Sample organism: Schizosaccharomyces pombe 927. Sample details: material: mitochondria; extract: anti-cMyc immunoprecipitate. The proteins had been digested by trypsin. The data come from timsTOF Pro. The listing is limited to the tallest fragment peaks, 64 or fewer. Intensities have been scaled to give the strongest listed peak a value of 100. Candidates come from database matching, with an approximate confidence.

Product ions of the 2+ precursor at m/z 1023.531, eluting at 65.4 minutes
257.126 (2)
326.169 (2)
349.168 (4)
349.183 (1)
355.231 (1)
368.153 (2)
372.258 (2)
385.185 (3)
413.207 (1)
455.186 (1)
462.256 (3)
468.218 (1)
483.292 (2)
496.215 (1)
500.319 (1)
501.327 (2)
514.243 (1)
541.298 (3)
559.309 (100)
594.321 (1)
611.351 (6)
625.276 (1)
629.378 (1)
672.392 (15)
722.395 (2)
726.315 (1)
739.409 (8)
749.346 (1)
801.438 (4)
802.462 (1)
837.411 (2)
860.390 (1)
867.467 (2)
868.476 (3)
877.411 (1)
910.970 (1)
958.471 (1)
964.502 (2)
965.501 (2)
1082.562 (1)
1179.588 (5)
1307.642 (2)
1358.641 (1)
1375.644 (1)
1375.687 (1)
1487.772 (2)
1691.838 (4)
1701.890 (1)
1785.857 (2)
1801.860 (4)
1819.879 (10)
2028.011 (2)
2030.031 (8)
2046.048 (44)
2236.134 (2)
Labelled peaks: y5 = 559.309, p = 2046.048, y6 = 672.392, y15 = 1819.879, b6 = 739.409, b5 = 611.351, y10 = 1179.588, y7 = 801.438, y14 = 1691.838, y15-H2O = 1801.860, y3 = 349.168, y5-H2O = 541.298, int(QQQ) = 385.185, y4 = 462.256, y8 iso1 = 965.501, int(QQ) = 257.126, b7 = 867.467, b4 = 483.292, y8 = 964.502, int(PLD) = 326.169, y14-H2O^2 = 837.411, y11 = 1307.642, b3 = 355.231, b9 = 1082.562, y16-NH3^2 = 958.471, b5-NH3 = 594.321
Proposed peptides:
1. LLQQQQQTNYEIPLDSK - 99%
Elemental formula: C89H144N24O31 | Calculated monoisotopic mass: 2045.0429 Da | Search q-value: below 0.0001 | Residues the ladder does not order: T8-N9, D15-K17